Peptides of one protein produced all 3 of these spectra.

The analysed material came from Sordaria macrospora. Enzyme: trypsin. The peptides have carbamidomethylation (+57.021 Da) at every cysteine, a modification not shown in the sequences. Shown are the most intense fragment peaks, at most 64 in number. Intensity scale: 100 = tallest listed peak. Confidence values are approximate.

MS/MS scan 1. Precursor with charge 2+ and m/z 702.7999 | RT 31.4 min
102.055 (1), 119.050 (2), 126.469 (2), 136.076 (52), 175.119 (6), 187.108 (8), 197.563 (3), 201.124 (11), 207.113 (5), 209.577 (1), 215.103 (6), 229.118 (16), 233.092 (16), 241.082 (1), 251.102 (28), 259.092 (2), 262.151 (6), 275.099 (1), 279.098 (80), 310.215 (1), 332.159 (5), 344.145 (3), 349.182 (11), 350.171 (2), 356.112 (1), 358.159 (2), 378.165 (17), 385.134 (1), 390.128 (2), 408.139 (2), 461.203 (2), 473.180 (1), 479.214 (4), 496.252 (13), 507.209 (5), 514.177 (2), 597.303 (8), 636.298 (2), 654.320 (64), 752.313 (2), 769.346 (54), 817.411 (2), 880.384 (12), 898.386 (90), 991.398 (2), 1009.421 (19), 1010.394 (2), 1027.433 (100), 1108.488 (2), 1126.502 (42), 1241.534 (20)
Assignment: YDVEEDGTFSSR
Match probability: 99%
Ions assigned:
* 102.06 = Imm-E
* 136.08 = Imm-Y
* 175.12 = y1
* 187.11 = DV-CO internal
* 201.12 = VE-CO internal
* 215.10 = DV internal
* 229.12 = VE internal
* 241.08 = EE-H2O internal
* 251.10 = a2
* 259.09 = EE internal
* 262.15 = y2
* 279.10 = b2
* 332.16 = y3-NH3
* 344.15 = DVE internal
* 349.18 = y3
* 350.17 = a3
* 358.16 = VEE internal
* 378.17 = b3
* 479.21 = a4
* 496.25 = y4
* 507.21 = b4
* 597.30 = y5
* 654.32 = y6
* 752.31 = y7-NH3
* 769.35 = y7
* 880.38 = y8-H2O
* 898.39 = y8
* 1009.42 = y9-H2O
* 1027.43 = y9
* 1108.49 = y10-H2O
* 1126.50 = y10
* 1241.53 = y11

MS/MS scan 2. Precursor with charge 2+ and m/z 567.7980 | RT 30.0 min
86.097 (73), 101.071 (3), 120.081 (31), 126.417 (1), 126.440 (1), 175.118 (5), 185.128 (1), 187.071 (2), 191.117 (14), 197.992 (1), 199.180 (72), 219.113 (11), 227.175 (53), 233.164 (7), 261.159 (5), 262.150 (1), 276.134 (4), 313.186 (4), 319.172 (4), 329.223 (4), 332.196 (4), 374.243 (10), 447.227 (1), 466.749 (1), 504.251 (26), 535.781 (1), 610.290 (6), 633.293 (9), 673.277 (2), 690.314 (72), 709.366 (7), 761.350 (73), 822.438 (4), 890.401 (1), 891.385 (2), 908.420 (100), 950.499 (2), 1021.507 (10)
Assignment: ILFAGEGQGSR
Match probability: 99%
Ions assigned:
* 86.10 = Imm-L/I
* 101.07 = Imm-Q
* 120.08 = Imm-F
* 175.12 = y1
* 187.07 = GE internal
* 191.12 = FA-CO internal
* 199.18 = a2
* 219.11 = FA internal
* 227.18 = b2
* 233.16 = LF-CO internal
* 261.16 = LF internal
* 262.15 = y2
* 276.13 = FAG internal
* 319.17 = y3
* 332.20 = LFA internal
* 374.24 = b3
* 447.23 = y4
* 504.25 = y5
* 633.29 = y6
* 690.31 = y7
* 761.35 = y8
* 890.40 = y9-H2O
* 908.42 = y9
* 1021.51 = y10
Likely interfering peptide: IAQLVGQSYR, 2+, precursor 567.82. Ions: b2 185.13, b3 313.19, y5 610.29, y6 709.37, y8 950.50

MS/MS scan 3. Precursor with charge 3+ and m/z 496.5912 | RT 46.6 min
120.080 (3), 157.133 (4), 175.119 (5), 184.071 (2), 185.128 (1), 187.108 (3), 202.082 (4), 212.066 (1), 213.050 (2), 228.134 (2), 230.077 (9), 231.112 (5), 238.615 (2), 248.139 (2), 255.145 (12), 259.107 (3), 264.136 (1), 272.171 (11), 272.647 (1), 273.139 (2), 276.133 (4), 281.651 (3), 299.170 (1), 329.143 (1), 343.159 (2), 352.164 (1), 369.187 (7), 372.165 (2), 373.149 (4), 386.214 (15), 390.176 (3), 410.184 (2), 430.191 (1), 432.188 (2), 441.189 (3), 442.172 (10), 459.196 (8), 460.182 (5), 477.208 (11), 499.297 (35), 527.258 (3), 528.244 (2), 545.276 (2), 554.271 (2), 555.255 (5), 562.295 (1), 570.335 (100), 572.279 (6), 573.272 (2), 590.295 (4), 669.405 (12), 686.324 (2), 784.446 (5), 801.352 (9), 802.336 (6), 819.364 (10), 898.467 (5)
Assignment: QFNSINDVAINPR
Match probability: 99%
Ions assigned:
* 120.08 = Imm-F
* 157.13 = AI-CO internal
* 175.12 = y1
* 184.07 = NS-H2O internal
* 185.13 = AI internal
* 202.08 = NS internal
* 228.13 = IN internal
* 230.08 = ND internal
* 248.14 = a2
* 255.15 = y2-NH3
* 259.11 = b2-NH3
* 272.17 = y2
* 276.13 = b2
* 299.17 = AIN internal
* 329.14 = NDV internal
* 343.16 = IND internal
* 369.19 = y3-NH3
* 372.17 = b3-H2O
* 373.15 = b3-NH3
* 386.21 = y3
* 390.18 = b3
* 430.19 = SIND internal
* 459.20 = b4-H2O
* 460.18 = b4-NH3
* 477.21 = b4
* 499.30 = y4
* 562.30 = a5
* 570.34 = y5
* 572.28 = b5-H2O
* 573.27 = b5-NH3
* 590.30 = b5
* 669.41 = y6
* 686.32 = b6-H2O
* 801.35 = b7-H2O
* 802.34 = b7-NH3
* 819.36 = b7
* 898.47 = y8

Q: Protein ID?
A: SMP-30/Gluconolactonase/LRE-like region domain-containing protein (SMACR_06848, A0A8S8ZPJ0).

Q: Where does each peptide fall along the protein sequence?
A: ILFAGEGQGSR (176-186), QFNSINDVAINPR (213-225), YDVEEDGTFSSR (309-320).

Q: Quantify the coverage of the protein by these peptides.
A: 36 of 404 residues (9%).